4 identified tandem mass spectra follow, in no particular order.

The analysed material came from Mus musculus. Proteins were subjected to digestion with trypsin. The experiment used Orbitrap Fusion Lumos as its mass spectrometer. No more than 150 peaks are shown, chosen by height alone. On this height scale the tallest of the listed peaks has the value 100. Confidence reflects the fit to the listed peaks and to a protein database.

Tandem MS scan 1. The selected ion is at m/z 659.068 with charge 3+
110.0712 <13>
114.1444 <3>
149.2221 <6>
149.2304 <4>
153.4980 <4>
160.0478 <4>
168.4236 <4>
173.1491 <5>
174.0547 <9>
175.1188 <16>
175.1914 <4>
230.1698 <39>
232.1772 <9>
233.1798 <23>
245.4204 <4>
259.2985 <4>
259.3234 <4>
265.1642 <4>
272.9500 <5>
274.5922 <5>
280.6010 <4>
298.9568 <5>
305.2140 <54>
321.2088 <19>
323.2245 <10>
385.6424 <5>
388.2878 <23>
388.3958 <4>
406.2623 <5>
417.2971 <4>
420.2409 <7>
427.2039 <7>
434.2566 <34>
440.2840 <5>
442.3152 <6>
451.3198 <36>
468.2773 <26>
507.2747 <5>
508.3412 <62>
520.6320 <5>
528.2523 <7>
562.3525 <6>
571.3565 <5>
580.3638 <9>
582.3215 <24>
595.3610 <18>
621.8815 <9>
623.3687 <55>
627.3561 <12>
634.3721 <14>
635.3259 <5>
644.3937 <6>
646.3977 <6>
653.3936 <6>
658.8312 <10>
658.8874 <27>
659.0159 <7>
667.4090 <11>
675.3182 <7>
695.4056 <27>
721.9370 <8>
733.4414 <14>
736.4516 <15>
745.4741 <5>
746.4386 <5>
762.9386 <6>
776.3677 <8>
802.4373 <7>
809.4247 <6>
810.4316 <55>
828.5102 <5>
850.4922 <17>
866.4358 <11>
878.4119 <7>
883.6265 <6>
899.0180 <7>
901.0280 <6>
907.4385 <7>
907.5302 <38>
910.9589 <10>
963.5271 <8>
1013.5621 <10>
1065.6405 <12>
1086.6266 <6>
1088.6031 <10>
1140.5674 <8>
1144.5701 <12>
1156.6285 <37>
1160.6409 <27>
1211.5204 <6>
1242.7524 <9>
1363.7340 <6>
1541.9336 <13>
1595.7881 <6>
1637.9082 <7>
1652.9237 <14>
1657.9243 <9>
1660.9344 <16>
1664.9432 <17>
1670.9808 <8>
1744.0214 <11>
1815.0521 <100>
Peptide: [+304.2071]-EVTVTEEK[+304.2071]K[+304.2071] (confidence 90%)
Modified residues: a TMTpro tag on the N-terminus, a TMTpro tag on K8 and a TMTpro tag on K9; Protein: Titin (Ttn, A2ASS6); Observed mass: 1974.182 Da
Fragment ions:
* 305.2140 = tag ion
* 451.3198 = y1
* 434.2566 = b1
* 733.4414 = b4
* 634.3721 = b3
* 1541.9336 = y8
* 621.8815 = y5++
* 1242.7524 = y5
* 721.9370 = y7++
* 963.5271 = b6
* 562.3525 = y4-H2O++
* 883.6265 = y2
* 762.9386 = b8++
* 653.3936 = prec-NH3+++
* 442.3152 = y2++
* 571.3565 = y4++
* 406.2623 = a1

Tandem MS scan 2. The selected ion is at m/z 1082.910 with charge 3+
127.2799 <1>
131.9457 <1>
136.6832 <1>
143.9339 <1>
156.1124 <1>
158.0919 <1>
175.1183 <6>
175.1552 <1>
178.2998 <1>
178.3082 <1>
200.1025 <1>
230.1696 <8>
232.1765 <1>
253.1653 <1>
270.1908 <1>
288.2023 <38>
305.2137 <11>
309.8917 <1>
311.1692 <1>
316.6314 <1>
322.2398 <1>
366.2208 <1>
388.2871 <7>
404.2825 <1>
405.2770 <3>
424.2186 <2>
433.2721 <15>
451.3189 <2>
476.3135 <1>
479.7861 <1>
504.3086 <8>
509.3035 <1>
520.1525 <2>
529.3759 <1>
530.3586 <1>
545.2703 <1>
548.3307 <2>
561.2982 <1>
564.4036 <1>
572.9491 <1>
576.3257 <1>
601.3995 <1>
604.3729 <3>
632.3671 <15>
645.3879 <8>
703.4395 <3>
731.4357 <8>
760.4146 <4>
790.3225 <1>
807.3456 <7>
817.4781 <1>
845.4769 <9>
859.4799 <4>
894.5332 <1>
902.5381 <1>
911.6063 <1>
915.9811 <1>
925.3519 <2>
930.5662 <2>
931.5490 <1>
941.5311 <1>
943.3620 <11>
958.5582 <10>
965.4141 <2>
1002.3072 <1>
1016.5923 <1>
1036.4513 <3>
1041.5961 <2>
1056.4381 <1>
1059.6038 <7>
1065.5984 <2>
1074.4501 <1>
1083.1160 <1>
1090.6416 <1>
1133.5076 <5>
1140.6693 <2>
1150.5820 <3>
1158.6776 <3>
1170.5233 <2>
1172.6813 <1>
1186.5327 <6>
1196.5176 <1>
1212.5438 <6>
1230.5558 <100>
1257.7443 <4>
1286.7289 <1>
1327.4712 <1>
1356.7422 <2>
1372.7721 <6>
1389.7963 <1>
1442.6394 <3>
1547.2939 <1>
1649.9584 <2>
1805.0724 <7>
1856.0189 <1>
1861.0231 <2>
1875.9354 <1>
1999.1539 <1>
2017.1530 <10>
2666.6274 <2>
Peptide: [+304.2071]-QAQVNLTVVDK[+304.2071]PDPPAGTPC[+45.9877]ASDIR (confidence 90%)
Protein: Myosin light chain kinase, smooth muscle (Mylk, Q6PDN3); Observed mass: 3245.708 Da
Fragment ions:
* 1230.5558 = y12
* 288.2023 = y2
* 433.2721 = b1
* 632.3671 = b3
* 305.2137 = tag ion
* 2017.1530 = b13
* 958.5582 = b6
* 845.4769 = b5
* 504.3086 = b2
* 645.3879 = internal-DK[+304.2071]P
* 731.4357 = b4
* 1059.6038 = b7
* 1805.0724 = b11
* 807.3456 = y7
* 1372.7721 = b10
* 1212.5438 = y12-H2O
* 175.1183 = y1
* 1133.5076 = y11
* 1257.7443 = b9
* 760.4146 = internal-DK[+304.2071]PD
* 405.2770 = a1
* 604.3729 = a3
* 1442.6394 = y14
* 1158.6776 = b8
* 703.4395 = a4
* 1036.4513 = y10
* 1041.5961 = b7-H2O
* 965.4141 = y9
* 520.1525 = internal-PC[+45.9877]ASD
* 1140.6693 = b8-H2O
* 930.5662 = a6
* 424.2186 = internal-PPAGT
* 548.3307 = internal-DK[+304.2071]
* 561.2982 = y5
* 817.4781 = a5
* 476.3135 = a2
* 790.3225 = y7-NH3
* 894.5332 = b11-NH3++
* 158.0919 = y1-NH3
* 530.3586 = internal-K[+304.2071]P
* 941.5311 = b6-NH3
* 1999.1539 = b13-H2O
* 270.1908 = y2-H2O
* 200.1025 = internal-AQ

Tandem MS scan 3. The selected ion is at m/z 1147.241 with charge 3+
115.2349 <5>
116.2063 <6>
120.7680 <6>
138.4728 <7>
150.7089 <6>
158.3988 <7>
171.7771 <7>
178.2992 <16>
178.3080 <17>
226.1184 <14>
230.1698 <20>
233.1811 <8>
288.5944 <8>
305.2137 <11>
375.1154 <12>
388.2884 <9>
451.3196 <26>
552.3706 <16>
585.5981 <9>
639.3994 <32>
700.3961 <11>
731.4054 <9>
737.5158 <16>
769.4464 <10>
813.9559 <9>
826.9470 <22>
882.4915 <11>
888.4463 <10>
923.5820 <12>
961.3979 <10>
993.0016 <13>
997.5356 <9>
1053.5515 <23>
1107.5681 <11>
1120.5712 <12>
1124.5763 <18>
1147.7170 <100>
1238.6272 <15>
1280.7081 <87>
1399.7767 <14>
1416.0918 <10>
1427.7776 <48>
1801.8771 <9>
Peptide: [+304.2071]-K[+304.2071]ADNQDFPQC[+45.9877]VTAENAGNNESTK[+304.2071] (confidence 90%)
Protein: Protein ITPRID2 (Itprid2, Q922B9); Observed mass: 3438.701 Da
Fragment ions:
* 1280.7081 = b6
* 1427.7776 = b7
* 639.3994 = y3
* 451.3196 = y1
* 1053.5515 = y7
* 826.9470 = b9++
* 1124.5763 = y8
* 552.3706 = y2
* 737.5158 = b1
* 1238.6272 = y9
* 226.1184 = internal-PQ
* 1399.7767 = a7
* 375.1154 = internal-PQC[+45.9877]
* 923.5820 = b3
* 305.2137 = tag ion
* 882.4915 = y5
* 1107.5681 = y8-NH3
* 1801.8771 = b10

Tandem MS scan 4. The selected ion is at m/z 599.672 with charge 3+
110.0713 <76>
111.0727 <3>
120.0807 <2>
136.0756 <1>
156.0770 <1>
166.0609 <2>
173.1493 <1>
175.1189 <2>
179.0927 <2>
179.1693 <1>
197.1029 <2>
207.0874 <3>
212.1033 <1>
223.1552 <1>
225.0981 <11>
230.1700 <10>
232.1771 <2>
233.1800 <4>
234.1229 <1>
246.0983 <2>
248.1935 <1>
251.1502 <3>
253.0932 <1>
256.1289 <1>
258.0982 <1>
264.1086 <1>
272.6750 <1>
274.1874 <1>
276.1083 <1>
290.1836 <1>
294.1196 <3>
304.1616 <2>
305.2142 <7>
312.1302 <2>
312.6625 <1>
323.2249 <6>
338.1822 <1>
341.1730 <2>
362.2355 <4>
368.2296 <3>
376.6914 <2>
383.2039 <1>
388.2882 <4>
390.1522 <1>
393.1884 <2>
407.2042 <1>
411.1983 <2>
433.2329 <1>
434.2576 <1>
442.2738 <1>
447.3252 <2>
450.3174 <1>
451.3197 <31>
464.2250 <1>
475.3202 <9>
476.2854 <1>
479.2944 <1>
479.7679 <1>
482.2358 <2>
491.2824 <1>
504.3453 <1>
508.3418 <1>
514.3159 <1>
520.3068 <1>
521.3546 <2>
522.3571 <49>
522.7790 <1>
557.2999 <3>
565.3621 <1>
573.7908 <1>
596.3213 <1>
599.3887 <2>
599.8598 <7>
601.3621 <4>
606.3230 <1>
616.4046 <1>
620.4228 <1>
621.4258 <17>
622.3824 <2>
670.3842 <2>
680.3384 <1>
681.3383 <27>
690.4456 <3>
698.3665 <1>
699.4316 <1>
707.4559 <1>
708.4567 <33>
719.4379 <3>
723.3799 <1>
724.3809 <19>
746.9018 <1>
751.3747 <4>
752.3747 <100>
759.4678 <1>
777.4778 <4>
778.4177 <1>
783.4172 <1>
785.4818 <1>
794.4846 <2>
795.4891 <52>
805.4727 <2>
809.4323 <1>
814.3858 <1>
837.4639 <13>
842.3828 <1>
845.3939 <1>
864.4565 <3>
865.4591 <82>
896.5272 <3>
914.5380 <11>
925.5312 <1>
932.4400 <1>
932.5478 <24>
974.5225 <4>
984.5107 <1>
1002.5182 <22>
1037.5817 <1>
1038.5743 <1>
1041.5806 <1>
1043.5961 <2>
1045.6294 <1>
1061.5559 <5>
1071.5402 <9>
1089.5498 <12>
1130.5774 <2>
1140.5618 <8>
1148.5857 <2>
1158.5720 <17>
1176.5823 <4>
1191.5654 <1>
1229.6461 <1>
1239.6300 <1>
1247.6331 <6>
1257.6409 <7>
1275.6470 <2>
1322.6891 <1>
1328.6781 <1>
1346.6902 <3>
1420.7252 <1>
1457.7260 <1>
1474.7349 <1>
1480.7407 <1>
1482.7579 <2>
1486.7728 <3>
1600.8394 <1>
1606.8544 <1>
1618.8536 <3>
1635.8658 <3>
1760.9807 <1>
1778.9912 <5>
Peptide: [+304.2071]-GLC[+45.9877]GAIHSSVAK[+304.2071] (confidence 90%)
Protein: ATP synthase F(1) complex subunit gamma, mitochondrial (Atp5f1c, Q91VR2); Observed mass: 1795.994 Da
Fragment ions:
* 752.3747 = b5
* 865.4591 = b6
* 110.0713 = imm H
* 795.4891 = y5
* 522.3571 = y2
* 708.4567 = y4
* 451.3197 = y1
* 681.3383 = b4
* 932.5478 = y6
* 1002.5182 = b7
* 724.3809 = a5
* 1158.5720 = b9-H2O
* 621.4258 = y3
* 837.4639 = a6
* 1089.5498 = b8
* 914.5380 = y6-H2O
* 225.0981 = internal-HS
* 475.3202 = b2
* 1071.5402 = b8-H2O
* 1257.6409 = b10-H2O
* 305.2142 = tag ion
* 1061.5559 = a8
* 974.5225 = a7
* 1176.5823 = b9
* 362.2355 = b1
* 777.4778 = y5-H2O
* 207.0874 = internal-HS-H2O
* 251.1502 = internal-IH
* 294.1196 = internal-HSS-H2O
* 1346.6902 = b11
* 690.4456 = y4-H2O
* 447.3252 = a2
* 197.1029 = internal-HS-CO
* 1275.6470 = b10
* 1148.5857 = a9
* 411.1983 = internal-HSSV
* 312.1302 = internal-HSS
* 223.1552 = internal-IH-CO
* 1045.6294 = y7
* 1328.6781 = b11-H2O
* 338.1822 = internal-IHS
* 984.5107 = b7-H2O
* 514.3159 = y7-H2O++
* 596.3213 = a3
* 1322.6891 = y10
* 504.3453 = y2-H2O